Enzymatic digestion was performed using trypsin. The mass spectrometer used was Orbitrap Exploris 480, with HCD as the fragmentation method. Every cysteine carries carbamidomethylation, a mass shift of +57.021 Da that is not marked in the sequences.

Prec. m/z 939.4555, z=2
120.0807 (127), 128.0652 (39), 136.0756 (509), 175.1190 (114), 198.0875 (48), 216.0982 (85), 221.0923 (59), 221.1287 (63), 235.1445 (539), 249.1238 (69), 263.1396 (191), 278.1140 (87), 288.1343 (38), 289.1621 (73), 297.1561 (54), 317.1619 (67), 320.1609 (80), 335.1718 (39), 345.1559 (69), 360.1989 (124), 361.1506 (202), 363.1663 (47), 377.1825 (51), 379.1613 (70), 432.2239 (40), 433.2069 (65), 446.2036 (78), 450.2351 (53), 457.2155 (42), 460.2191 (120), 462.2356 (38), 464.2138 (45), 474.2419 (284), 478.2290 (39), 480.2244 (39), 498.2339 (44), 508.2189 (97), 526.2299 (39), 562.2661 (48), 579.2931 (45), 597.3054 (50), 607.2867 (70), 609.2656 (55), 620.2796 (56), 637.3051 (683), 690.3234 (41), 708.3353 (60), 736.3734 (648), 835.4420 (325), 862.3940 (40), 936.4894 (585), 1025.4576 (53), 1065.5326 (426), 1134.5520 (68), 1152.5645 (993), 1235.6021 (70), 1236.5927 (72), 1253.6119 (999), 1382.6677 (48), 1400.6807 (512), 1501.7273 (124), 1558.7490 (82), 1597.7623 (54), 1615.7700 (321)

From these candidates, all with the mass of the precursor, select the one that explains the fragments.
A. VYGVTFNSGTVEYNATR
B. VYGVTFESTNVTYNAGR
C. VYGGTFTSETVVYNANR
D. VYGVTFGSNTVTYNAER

C, i.e. VYGGTFTSETVVYNANR. Compare the matched b and y ions: 5 for A, 5 for B, 19 for C and 5 for D.

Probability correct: 0.99
Peak annotations:
| m/z | ion |
|---|---|
| 1253.61 | y11 |
| 1152.56 | y10 |
| 637.31 | y5 |
| 736.37 | y6 |
| 936.49 | y8 |
| 235.14 | a2 |
| 1400.68 | y12 |
| 136.08 | immonium Y |
| 1065.53 | y9 |
| 835.44 | y7 |
| 1615.77 | y15 |
| 474.24 | y4 |
| 263.14 | b2 |
| 120.08 | immonium F |
| 1501.73 | y13 |
| 360.20 | y3 |
| 460.22 | b5-H2O |
| 175.12 | y1 |
| 278.11 | internal YN |
| 216.10 | internal GGT |
| 1558.75 | y14 |
| 320.16 | b3 |
| 289.16 | y2 |
| 1236.59 | y11-NH3 |
| 1235.60 | y11-H2O |
| 379.16 | internal YGGT |
| 607.29 | b6-H2O |
| 249.12 | internal TF |
| 1134.55 | y10-H2O |
| 221.13 | internal TF-CO |
| 708.34 | b7-H2O |
| 221.09 | internal YG |
| 620.28 | y5-NH3 |
| 1597.76 | y15-H2O |
| 450.24 | a5 |
| 1025.46 | b10-H2O |
| 377.18 | b4 |
| 1382.67 | y12-H2O |
| 198.09 | internal GGT-H2O |
| 363.17 | internal GGTF |
| 457.22 | y4-NH3 |
| 478.23 | b5 |